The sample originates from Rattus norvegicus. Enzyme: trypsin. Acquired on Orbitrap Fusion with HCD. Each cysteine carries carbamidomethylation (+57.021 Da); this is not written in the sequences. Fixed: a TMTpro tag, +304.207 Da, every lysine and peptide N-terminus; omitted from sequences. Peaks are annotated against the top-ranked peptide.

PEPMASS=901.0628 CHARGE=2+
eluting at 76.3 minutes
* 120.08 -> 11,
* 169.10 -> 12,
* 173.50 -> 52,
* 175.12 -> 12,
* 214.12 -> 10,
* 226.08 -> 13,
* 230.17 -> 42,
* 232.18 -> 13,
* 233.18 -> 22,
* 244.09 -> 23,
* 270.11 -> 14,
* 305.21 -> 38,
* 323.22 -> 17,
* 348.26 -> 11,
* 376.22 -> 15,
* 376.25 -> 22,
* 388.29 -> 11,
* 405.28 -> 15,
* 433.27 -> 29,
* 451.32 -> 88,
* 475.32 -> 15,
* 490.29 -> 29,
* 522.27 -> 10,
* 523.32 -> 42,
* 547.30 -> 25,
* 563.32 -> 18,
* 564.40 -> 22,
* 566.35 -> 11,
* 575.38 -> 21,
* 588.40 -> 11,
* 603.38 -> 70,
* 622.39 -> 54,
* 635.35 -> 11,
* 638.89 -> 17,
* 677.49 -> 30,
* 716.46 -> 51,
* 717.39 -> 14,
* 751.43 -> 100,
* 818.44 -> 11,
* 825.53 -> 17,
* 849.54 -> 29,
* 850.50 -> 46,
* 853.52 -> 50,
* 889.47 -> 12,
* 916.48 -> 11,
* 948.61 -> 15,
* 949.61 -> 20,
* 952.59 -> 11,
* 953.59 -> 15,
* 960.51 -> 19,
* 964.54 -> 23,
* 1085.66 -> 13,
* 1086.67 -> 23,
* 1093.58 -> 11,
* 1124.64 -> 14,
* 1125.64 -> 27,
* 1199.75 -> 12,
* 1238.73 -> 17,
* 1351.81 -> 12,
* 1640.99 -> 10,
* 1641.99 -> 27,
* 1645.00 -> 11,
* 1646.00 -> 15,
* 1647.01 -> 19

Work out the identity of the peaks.
451.32	y1
564.40	y2
677.49	y3
849.54	y5
948.61	y6
1085.66	y7
433.27	b1
490.29	b2
603.38	b3
716.46	b4
853.52	b5
952.59	b6
1124.64	b8
405.28	a1
575.38	a3
825.53	a5
305.21	tag ion

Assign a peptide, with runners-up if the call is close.
QGLLHVGDIIK
How sure: 99%
Other contenders: none

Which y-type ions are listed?
y1, y2, y3, y5, y6 and y7.